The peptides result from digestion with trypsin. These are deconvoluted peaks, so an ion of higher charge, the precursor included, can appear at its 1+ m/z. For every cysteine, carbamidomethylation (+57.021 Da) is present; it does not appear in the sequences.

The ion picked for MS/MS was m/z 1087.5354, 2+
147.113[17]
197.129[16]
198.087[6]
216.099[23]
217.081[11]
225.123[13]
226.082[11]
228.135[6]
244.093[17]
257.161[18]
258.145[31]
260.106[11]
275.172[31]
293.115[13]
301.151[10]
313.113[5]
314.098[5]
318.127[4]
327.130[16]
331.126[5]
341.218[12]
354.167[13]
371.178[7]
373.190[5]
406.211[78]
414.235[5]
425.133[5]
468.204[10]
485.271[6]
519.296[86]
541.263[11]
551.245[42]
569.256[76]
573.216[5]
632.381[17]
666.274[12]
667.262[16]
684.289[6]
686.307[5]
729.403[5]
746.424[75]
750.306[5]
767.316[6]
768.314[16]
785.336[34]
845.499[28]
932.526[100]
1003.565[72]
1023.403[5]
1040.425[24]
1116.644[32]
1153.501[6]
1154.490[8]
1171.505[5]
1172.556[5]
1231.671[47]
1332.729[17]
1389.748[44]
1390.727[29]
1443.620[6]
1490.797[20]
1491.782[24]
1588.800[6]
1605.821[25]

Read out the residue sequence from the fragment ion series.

Precursor (2+) at m/z 1087.5354: neutral mass 2173.056 Da.

For the y series, read from the C-terminus and start from water plus a proton (19.018):
y1 147.113: +128.095 = K
y2 275.172: +128.059 = Q
y3 406.211: +131.039 = M
y4 519.296: +113.085 = L/I
y5 632.381: +113.085 = L/I
y6 746.424: +114.043 = N
y7 845.499: +99.075 = V
y8 932.526: +87.027 = S
y9 1003.565: +71.039 = A
y10 1116.644: +113.079 = L/I
y11 1231.671: +115.027 = D
y12 1332.729: +101.058 = T
y13 1389.748: +57.019 = G
y14 1490.797: +101.049 = T
y15 1605.821: +115.024 = D
From the final y ion to the whole peptide (MH+): 568.24 = an open gap

b-ion ladder, read starting at the N-terminus, from a single proton (1.007):
b ion 225.123: +224.116 = an open gap
b ion 354.167: +129.044 = E
b ion 468.204: +114.037 = N
b ion 569.256: +101.052 = T
b ion 684.289: +115.033 = D
b ion 785.336: +101.047 = T
b ion 1171.505: +386.169 = an open gap

Together the steps give (224.116 Da)ENTDTGTDLASVNLLMQK, with each open stretch written as its mass. L is written for L/I.

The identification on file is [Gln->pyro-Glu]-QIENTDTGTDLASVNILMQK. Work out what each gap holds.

[Gln->pyro-Glu]-QI accounts for the 224.116 gap (calc. 224.116).
Calculated mass 2173.057 Da; observed 2173.056 Da.

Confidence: very high
Annotated peaks: 932.53 [y8+]; 519.30 [y4+]; 406.21 [y3+]; 569.26 [b5+]; 746.42 [y6+]; 1003.57 [y9+]; 1231.67 [y11+]; 1389.75 [y13+]; 551.25 [b5-H2O+]; 785.34 [b7+]; 1116.64 [y10+]; 275.17 [y2+]; 258.15 [y2-NH3+]; 845.50 [y7+]; 1605.82 [y15+]; 1040.43 [b10-H2O+]; 216.10 [internal NT]; 1490.80 [y14+]; 257.16 [y2-H2O+]; 632.38 [y5+]; 147.11 [y1+]; 244.09 [internal EN]; 1332.73 [y12+]; 768.31 [b7-NH3+]; 667.26 [b6-NH3+]; 197.13 [a2+]; 354.17 [b3+]; 225.12 [b2+]; 341.22 [internal NIL]; 666.27 [b6-H2O+]; 226.08 [internal EN-H2O]; 217.08 [internal TD]; 541.26 [a5+]; 260.11 [internal MQ]; 468.20 [b4+]; 301.15 [internal SVN]; 1154.49 [b11-NH3+]; 228.14 [internal NI]; 767.32 [b7-H2O+]; 684.29 [b6+]; 198.09 [internal NT-H2O]; 1588.80 [y15-NH3+]; 1153.50 [b11-H2O+]; 729.40 [y6-NH3+]; 1171.51 [b11+]; 331.13 [internal NTD]; 313.11 [internal NTD-H2O]; 373.19 [internal LMQ]; 414.24 [internal SVNI]